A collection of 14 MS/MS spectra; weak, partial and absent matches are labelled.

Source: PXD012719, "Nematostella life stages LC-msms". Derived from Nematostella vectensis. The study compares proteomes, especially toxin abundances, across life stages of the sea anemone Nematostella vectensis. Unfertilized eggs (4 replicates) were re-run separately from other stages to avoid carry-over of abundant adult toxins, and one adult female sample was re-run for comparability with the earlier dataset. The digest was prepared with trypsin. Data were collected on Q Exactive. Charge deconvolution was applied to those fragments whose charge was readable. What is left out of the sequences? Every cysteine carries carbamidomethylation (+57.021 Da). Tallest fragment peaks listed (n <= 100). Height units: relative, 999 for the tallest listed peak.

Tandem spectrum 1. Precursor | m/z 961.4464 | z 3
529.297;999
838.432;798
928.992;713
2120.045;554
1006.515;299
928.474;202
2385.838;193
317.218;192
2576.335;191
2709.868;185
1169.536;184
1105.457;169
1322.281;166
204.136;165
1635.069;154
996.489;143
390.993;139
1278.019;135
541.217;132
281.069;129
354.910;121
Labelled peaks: 529.30 -> y5 | 838.43 -> y8 | 2120.05 -> y20 | 1006.52 -> y10 | 317.22 -> y3 | 204.14 -> y2
Best match: VSACQGCPNQQICASSKPAPPDPDLGK
Probability: 0.60
Lower-ranked matches: none of these - 0.40

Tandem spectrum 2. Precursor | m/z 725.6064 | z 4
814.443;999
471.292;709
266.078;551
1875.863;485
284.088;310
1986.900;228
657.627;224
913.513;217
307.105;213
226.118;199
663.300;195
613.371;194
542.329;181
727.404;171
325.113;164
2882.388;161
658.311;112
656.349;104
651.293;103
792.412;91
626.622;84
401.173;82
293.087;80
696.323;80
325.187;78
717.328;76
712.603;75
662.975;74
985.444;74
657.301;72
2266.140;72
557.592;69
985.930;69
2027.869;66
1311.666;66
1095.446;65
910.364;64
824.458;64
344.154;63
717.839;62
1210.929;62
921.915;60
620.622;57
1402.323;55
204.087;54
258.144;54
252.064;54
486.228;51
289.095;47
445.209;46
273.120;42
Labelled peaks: 814.44 -> y8 | 471.29 -> y4 | 1986.90 -> b18 | 913.51 -> y9 | 226.12 -> PQ internal | 613.37 -> y6 | 542.33 -> y5 | 727.40 -> y7 | 658.31 -> b5 | 401.17 -> b3 | 325.19 -> PQV internal | 662.98 -> b18(3+) | 985.44 -> b18-NH3(2+) | 344.15 -> SNAA internal | 258.14 -> EK internal | 486.23 -> b8(2+) | 273.12 -> TNG internal
Best match: ERDEKPTDSSDKPTTNGQVSNAAPQVK
Probability: 0.90
Lower-ranked matches: none found
Error: +0.3 ppm; Bonds covered: 9 of 26; Residues the ladder does not order: E1-D3, E4-K5, P6-D8, S9-Q18, P24-K27

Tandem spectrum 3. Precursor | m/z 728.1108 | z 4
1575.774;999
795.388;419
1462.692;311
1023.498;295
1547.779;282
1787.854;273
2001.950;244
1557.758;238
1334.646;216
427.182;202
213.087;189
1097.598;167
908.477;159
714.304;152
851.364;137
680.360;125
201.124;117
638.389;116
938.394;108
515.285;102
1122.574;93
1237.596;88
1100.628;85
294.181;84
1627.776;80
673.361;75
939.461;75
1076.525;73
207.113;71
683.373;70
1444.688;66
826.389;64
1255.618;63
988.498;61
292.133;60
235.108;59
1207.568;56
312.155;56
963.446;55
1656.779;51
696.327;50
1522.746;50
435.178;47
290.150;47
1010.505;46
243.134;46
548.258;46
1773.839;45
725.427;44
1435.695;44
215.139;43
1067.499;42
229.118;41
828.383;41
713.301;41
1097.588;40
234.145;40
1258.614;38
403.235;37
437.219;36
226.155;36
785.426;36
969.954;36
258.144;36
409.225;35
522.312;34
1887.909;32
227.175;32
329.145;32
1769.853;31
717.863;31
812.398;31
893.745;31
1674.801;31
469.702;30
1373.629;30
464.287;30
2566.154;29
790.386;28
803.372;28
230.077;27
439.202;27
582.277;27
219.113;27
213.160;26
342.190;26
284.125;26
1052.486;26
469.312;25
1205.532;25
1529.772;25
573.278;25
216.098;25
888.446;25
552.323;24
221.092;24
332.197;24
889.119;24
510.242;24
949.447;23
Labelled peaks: 1575.77 -> b14 | 795.39 -> y7 | 1462.69 -> b13 | 1023.50 -> y9 | 1547.78 -> a14 | 1787.85 -> b16 | 2001.95 -> b18 | 1557.76 -> b14-H2O | 1334.65 -> y12 | 427.18 -> PDVD internal | 213.09 -> PD internal | 908.48 -> y8 | 714.30 -> b6 | 851.36 -> b7 | 680.36 -> y6 | 201.12 -> LD-CO internal | 638.39 -> PKLDAI internal | 938.39 -> b8 | 1122.57 -> y10 | 1237.60 -> y11 | 294.18 -> y2 | 1444.69 -> b13-H2O | 312.16 -> PDV internal | 696.33 -> b12(2+) | 229.12 -> LD internal | 1258.61 -> b11-H2O | 226.16 -> PK internal | 258.14 -> SGI internal | 1769.85 -> b16-H2O | 469.70 -> b8(2+) | 464.29 -> y4 | 582.28 -> b10(2+)
Best match: (+42.01)-AAEREDHSPKLDAIPDVDIDESGIFK
Probability: 0.99
Lower-ranked matches: none found
Error: +1.7 ppm; Bonds covered: 15 of 25; Residues the ladder does not order: A1-D6, P9-K10, L11-D12, E21-S22, G23-I24, F25-K26

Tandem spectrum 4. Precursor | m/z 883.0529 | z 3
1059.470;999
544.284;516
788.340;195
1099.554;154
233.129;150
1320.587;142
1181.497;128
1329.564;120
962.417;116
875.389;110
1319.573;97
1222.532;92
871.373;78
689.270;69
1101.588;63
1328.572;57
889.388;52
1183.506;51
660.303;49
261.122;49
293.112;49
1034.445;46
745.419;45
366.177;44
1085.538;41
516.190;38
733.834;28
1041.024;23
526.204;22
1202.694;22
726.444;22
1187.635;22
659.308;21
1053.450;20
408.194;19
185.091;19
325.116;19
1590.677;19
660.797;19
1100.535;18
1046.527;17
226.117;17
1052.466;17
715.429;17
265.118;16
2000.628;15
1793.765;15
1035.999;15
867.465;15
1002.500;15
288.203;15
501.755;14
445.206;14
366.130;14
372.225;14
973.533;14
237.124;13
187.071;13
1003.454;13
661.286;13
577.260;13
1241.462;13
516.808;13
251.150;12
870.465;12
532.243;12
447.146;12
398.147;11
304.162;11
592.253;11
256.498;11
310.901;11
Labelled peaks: 1059.47 -> y10 | 544.28 -> y5 | 788.34 -> b6 | 233.13 -> PY-CO internal | 1320.59 -> y12 iso1 | 1181.50 -> b9 | 962.42 -> y9 | 875.39 -> y8 | 1319.57 -> y12 | 1222.53 -> y11 | 871.37 -> b7-H2O | 689.27 -> b5 | 1328.57 -> b10 | 889.39 -> b7 | 660.30 -> y12(2+) | 261.12 -> PY internal | 293.11 -> YE internal | 1034.45 -> b8-H2O | 366.18 -> b3 | 516.19 -> PSSED internal | 733.83 -> y13(2+) | 526.20 -> b4 | 659.31 -> y6 | 408.19 -> FPY internal | 185.09 -> PS internal | 226.12 -> PQ internal | 1052.47 -> b8 | 265.12 -> TY internal | 445.21 -> b7(2+) | 237.12 -> TY-CO internal | 661.29 -> PYPSSE internal | 251.15 -> LH internal | 532.24 -> PYPSS internal
Best match: DLHCYVTYEFPYPSSEDPQSGR
Probability: 0.99
Lower-ranked matches: none found
Error: +1.4 ppm; Bonds covered: 14 of 21; Residues the ladder does not order: D1-H3, S15-E16, P18-R22

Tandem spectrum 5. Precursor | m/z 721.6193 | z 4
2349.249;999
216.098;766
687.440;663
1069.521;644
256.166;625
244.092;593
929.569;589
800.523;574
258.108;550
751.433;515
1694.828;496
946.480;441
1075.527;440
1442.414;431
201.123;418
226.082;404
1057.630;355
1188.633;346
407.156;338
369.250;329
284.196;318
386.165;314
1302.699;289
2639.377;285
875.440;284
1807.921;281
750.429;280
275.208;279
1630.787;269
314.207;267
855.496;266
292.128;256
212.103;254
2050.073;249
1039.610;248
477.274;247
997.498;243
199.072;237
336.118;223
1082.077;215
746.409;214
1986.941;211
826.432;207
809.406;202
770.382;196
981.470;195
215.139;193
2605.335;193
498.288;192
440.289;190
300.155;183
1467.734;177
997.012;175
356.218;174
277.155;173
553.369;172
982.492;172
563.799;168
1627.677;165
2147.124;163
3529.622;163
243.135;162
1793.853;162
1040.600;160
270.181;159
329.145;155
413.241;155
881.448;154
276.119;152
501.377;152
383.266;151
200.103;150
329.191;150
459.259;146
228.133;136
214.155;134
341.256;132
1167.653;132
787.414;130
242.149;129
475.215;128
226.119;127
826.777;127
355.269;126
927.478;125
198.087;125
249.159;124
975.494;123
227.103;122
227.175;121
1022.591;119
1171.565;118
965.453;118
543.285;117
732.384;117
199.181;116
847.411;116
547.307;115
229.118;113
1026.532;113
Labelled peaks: 2349.25 -> y20 | 216.10 -> a2 | 687.44 -> y6 | 244.09 -> b2 | 929.57 -> y8 | 800.52 -> y7 | 1694.83 -> y14 | 226.08 -> b2-H2O | 1057.63 -> y9 | 407.16 -> b3 | 1302.70 -> y11 | 1807.92 -> y15 | 275.21 -> y2 | 2050.07 -> y17 | 1039.61 -> y9-H2O | 1082.08 -> y18(2+) | 826.43 -> y21(3+) | 300.16 -> ELG internal | 356.22 -> ELI internal | 1040.60 -> y9-NH3 | 413.24 -> LGEL internal | 501.38 -> y4 | 355.27 -> LIK internal
Best match: NEYQSVLNKIDNYNMQELGELIKK
Probability: 0.99
Lower-ranked matches: none found
Error: -0.1 ppm; Bonds covered: 14 of 23; Residues the ladder does not order: N1-E2, S5-V6, N8-K9, D11-Y13, N14-M15, G19-E20

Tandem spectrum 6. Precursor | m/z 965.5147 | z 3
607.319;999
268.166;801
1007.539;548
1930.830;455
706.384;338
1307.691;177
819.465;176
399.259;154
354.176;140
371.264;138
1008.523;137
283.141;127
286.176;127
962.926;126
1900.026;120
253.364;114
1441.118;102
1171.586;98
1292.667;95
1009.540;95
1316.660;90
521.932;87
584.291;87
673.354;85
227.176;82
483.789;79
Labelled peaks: 607.32 -> y5 | 268.17 -> b3-H2O | 1007.54 -> y9 | 706.38 -> y6 | 1307.69 -> y13 | 819.47 -> y7 | 399.26 -> b4 | 371.26 -> a4 | 1008.52 -> b11-H2O | 286.18 -> b3 | 1171.59 -> y23(2+) | 227.18 -> LI internal
Best match: ATLIPGGSESLVFTTLSGGVGMLVPFTSR
Probability: 0.90
Lower-ranked matches: none found
Error: -1.3 ppm; Bonds covered: 8 of 28; Residues the ladder does not order: A1-L3, P5-G6, G7-L16, S17-V20, G21-M22, P25-R29

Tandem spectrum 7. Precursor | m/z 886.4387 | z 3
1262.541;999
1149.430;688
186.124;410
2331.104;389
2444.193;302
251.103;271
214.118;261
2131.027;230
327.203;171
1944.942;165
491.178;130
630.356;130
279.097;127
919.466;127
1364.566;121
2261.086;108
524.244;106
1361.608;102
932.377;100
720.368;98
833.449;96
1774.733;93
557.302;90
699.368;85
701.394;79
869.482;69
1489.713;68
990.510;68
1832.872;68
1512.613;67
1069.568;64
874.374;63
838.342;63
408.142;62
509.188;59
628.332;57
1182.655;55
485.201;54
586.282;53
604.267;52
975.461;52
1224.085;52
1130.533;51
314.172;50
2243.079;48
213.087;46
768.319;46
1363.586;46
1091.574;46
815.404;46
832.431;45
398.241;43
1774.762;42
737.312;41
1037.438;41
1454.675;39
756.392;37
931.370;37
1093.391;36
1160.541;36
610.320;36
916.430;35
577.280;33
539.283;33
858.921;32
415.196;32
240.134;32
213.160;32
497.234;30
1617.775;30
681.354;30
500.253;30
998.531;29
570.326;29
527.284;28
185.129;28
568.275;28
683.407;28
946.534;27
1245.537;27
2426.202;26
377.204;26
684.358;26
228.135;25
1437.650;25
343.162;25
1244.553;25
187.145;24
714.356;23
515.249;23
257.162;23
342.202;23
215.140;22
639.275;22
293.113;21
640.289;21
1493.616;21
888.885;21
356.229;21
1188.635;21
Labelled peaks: 1262.54 -> y10 | 186.12 -> a2 | 2331.10 -> y19 | 2444.19 -> y20 | 214.12 -> b2 | 2131.03 -> y17 | 327.20 -> b3 | 1944.94 -> y16 | 1361.61 -> y11 | 1489.71 -> y12 | 874.37 -> y7 | 1130.53 -> y18(2+) | 314.17 -> LAE internal | 2243.08 -> y18-NH3 | 815.40 -> y20(3+) | 398.24 -> b4 | 737.31 -> y6 | 1037.44 -> y8 | 916.43 -> y15(2+) | 577.28 -> y5 | 858.92 -> y14(2+) | 415.20 -> WLD internal | 213.16 -> VL internal | 1617.78 -> y13 | 500.25 -> LAEW internal | 527.28 -> b5 | 185.13 -> LA internal | 1245.54 -> y10-NH3 | 2426.20 -> y20-H2O | 377.20 -> y3 | 228.14 -> VQ internal | 343.16 -> DVQ internal | 1244.55 -> y10-H2O | 257.16 -> QK internal | 356.23 -> VQK internal
Best match: NVLAEWLDVQKVPQYHCAETEK
Probability: 0.99
Lower-ranked matches: none found
Error: -0.5 ppm; Bonds covered: 16 of 21; Residues the ladder does not order: N1-V2, P13-Q14, A18-E19, T20-K22

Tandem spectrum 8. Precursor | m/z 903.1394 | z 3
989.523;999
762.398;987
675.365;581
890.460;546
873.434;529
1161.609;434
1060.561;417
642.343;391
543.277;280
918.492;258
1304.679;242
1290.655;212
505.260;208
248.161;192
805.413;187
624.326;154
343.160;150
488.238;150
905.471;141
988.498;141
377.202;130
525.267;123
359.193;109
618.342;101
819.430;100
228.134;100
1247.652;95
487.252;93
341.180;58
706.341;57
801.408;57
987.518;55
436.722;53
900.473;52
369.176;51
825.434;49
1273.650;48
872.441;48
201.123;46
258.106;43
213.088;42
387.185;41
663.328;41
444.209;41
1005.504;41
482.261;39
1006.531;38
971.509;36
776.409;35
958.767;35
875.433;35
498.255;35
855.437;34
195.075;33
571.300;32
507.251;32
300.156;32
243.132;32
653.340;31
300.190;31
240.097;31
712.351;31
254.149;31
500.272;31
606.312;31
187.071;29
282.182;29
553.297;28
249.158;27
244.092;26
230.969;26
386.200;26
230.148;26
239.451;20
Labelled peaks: 989.52 -> y9 | 762.40 -> y7 | 675.37 -> y6 | 890.46 -> y8 | 873.43 -> y8-NH3 | 1161.61 -> y11 | 1060.56 -> y10 | 642.34 -> b7 | 543.28 -> b6 | 918.49 -> b9 | 1304.68 -> b13 | 1290.66 -> y12 | 505.26 -> y4 | 248.16 -> y2 | 805.41 -> b8 | 343.16 -> b4 | 488.24 -> y4-NH3 | 377.20 -> y3 | 525.27 -> b6-H2O | 359.19 -> y3-H2O | 618.34 -> y5 | 228.13 -> b3 | 1247.65 -> b12 | 487.25 -> y4-H2O | 987.52 -> b10-H2O | 436.72 -> y8-H2O(2+) | 900.47 -> b9-H2O | 872.44 -> y8-H2O | 201.12 -> SL internal | 258.11 -> QE internal | 387.19 -> ADSL internal | 971.51 -> y9-H2O | 300.16 -> LEG internal | 243.13 -> LE internal | 300.19 -> SLV internal | 240.10 -> QE-H2O internal | 187.07 -> AD internal | 282.18 -> SLV-H2O internal | 244.09 -> GAD internal | 386.20 -> AVQS internal | 230.15 -> y2-H2O
Best match: VGADSLVYLSLEGLETAVQSGIQETK
Probability: 0.99
Lower-ranked matches: none found
Error: +0.0 ppm; Bonds covered: 19 of 25; Residues the ladder does not order: V1-A3, S5-L6, S10-E12, T25-K26

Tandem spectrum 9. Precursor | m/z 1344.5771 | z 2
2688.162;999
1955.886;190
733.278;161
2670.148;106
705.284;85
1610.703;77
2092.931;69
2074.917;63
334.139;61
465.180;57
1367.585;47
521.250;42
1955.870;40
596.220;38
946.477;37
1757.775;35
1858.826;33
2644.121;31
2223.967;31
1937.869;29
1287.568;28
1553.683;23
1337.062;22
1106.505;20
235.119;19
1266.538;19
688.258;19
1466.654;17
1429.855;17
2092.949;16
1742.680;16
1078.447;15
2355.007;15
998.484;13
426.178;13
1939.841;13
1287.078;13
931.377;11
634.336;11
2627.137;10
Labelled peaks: 2688.16 -> parent | 733.28 -> b6 | 705.28 -> a6 | 1610.70 -> y15 | 2092.93 -> y19 | 2074.92 -> y19-H2O | 334.14 -> b3 | 465.18 -> b4 | 1367.59 -> y12 | 521.25 -> y5 | 1955.87 -> y18 | 596.22 -> b5 | 946.48 -> y9 | 1757.78 -> y16 | 1858.83 -> y17 | 2223.97 -> y20 | 1937.87 -> y18-H2O | 1553.68 -> y14 | 1106.51 -> y10 | 1266.54 -> y11 | 1466.65 -> y13 | 1742.68 -> b15 | 1078.45 -> b9 | 2355.01 -> y21 | 931.38 -> b8 | 634.34 -> y6
Best match: DAFMMHPTFGSVTCCPTNIGTGMR
Probability: 0.99
Lower-ranked matches: none found
Error: -1.0 ppm; Bonds covered: 15 of 23; Residues the ladder does not order: D1-F3, P16-N18, G20-R24

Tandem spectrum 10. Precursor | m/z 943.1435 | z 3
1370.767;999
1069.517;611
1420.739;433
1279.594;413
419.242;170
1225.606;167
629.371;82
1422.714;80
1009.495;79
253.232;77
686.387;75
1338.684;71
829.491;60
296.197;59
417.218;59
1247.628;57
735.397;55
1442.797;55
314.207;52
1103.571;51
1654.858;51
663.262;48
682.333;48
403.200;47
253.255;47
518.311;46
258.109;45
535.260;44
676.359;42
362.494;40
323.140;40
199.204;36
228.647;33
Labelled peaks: 1069.52 -> y9 | 1279.59 -> b12 | 1225.61 -> y11 | 1338.68 -> y12 | 663.26 -> PEYASD internal | 258.11 -> AAD internal | 535.26 -> y9(2+)
Best match: DQIHNIDSVAADPILGVPEYASDIFK
Probability: 0.60
Lower-ranked matches: none of these - 0.40

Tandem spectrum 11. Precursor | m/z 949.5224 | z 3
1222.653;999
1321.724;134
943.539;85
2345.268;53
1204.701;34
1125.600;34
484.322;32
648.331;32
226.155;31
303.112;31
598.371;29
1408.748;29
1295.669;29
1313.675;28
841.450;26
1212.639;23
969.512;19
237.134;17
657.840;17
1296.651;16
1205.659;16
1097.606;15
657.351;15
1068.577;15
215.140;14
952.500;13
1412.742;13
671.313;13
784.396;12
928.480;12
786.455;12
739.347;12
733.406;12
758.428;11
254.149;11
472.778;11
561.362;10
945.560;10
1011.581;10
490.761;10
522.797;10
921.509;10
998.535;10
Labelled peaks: 1222.65 -> y11 | 1321.72 -> y12 | 1125.60 -> y10 | 484.32 -> y4 | 303.11 -> b3 | 598.37 -> y5 | 1408.75 -> b14-H2O | 1295.67 -> b13-H2O | 1313.68 -> b13 | 841.45 -> y7 | 1212.64 -> b12 | 969.51 -> y8 | 1296.65 -> b13-NH3 | 1097.61 -> b11 | 1068.58 -> y9 | 215.14 -> TL internal | 671.31 -> b7 | 784.40 -> b8 | 758.43 -> y14-H2O(2+) | 254.15 -> VPG internal | 998.54 -> b10
Best match: NGMGPTLLTLVDTLVVPGVQNENPLVR
Probability: 0.99
Lower-ranked matches: none found
Error: +2.9 ppm; Bonds covered: 15 of 26; Residues the ladder does not order: N1-M3, G4-L7, T9-L10, L14-V15, N21-E22, P24-R27

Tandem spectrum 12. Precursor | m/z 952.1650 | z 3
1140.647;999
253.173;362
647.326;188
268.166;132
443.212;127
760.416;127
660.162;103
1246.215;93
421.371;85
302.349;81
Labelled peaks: 1140.65 -> y10 | 647.33 -> y5 | 268.17 -> VPA internal | 443.21 -> b4 | 760.42 -> y6
Best match: EALEPLVECIAFNEVPAVLLMQNVR
Probability: 0.60
Lower-ranked matches: none of these - 0.40

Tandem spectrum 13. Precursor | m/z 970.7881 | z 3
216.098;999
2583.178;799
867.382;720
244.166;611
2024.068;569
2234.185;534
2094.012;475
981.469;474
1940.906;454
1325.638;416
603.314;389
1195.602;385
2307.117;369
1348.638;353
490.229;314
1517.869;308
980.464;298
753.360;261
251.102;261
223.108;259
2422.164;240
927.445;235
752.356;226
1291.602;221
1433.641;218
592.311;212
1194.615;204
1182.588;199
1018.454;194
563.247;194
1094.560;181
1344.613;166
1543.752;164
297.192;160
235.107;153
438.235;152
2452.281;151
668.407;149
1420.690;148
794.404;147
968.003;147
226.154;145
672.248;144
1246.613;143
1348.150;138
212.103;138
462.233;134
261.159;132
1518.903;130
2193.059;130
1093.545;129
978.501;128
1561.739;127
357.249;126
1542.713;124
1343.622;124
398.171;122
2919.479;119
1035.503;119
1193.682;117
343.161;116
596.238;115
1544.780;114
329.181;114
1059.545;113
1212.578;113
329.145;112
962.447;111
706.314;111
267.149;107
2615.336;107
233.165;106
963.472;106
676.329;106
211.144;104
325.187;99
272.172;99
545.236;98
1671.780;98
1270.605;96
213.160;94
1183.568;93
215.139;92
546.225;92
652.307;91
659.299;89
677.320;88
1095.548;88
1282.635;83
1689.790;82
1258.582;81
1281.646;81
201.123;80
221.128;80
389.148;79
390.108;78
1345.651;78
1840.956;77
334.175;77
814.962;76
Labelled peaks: 216.10 -> b2 | 244.17 -> y2 | 2094.01 -> y17 | 2307.12 -> y19 | 2422.16 -> y20 | 1291.60 -> y21(2+) | 1433.64 -> y11 | 1543.75 -> y12-H2O | 226.15 -> y2-H2O | 1348.15 -> y22(2+) | 2193.06 -> y18 | 1561.74 -> y12 | 357.25 -> y3 | 329.18 -> b3 | 329.15 -> DNV internal | 962.45 -> y15(2+) | 1671.78 -> y13-H2O | 1270.61 -> y10 | 1689.79 -> y13 | 389.15 -> ICD internal | 390.11 -> CDN internal | 334.18 -> GLY internal
Best match: SQICDNVGLYAQKYDEEFETYLPK
Probability: 0.99
Lower-ranked matches: none found
Error: -0.2 ppm; Bonds covered: 13 of 23; Residues the ladder does not order: S1-Q2, G8-L9, Y10-A11, D15-Y21, P23-K24

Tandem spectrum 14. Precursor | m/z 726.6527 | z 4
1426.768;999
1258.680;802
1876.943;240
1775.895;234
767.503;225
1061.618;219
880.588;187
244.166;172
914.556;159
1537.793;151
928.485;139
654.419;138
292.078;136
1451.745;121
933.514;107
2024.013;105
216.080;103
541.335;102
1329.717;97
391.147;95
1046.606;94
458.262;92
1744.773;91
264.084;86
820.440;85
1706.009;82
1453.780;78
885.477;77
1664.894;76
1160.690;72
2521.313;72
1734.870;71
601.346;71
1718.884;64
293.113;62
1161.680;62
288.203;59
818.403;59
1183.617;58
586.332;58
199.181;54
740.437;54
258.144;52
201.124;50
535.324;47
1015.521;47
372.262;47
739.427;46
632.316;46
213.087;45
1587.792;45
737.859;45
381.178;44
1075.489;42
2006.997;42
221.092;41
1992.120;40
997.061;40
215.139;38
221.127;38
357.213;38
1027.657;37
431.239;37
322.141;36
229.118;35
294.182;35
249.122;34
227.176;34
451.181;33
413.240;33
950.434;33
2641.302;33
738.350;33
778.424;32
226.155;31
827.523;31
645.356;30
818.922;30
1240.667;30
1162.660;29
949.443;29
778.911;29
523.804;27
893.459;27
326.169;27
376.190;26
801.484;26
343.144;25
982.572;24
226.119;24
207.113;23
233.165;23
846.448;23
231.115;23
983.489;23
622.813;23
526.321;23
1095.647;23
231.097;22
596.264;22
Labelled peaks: 1426.77 -> y13 | 1258.68 -> y11 | 1876.94 -> y17 | 1775.90 -> y16 | 767.50 -> b7 | 880.59 -> b8 | 244.17 -> y2 | 1537.79 -> y14-H2O | 654.42 -> b6 | 933.51 -> y8 | 2024.01 -> y18 | 1329.72 -> y12 | 1046.61 -> y9 | 1718.88 -> y15 | 293.11 -> YE internal | 199.18 -> a2 | 201.12 -> DL-CO internal | 535.32 -> y4 | 372.26 -> y3 | 213.09 -> PD internal | 381.18 -> PAPD internal | 2007.00 -> y18-NH3 | 221.09 -> GY internal | 221.13 -> FT-CO internal | 1027.66 -> b9 | 322.14 -> TGY internal | 229.12 -> DL internal | 249.12 -> FT internal | 227.18 -> b2 | 451.18 -> TGYE internal | 413.24 -> LEGL internal | 226.16 -> y2-H2O | 1240.67 -> y11-H2O | 523.80 -> y9(2+) | 326.17 -> PDL internal | 231.12 -> FT-H2O internal
Best match: ILKLEGLIFTGYEPAPDLGNNIYKPK
Probability: 0.99
Lower-ranked matches: none found
Error: -0.9 ppm; Bonds covered: 15 of 25; Residues the ladder does not order: K3-G6, Y12-E13, P16-D17, G19-I22, P25-K26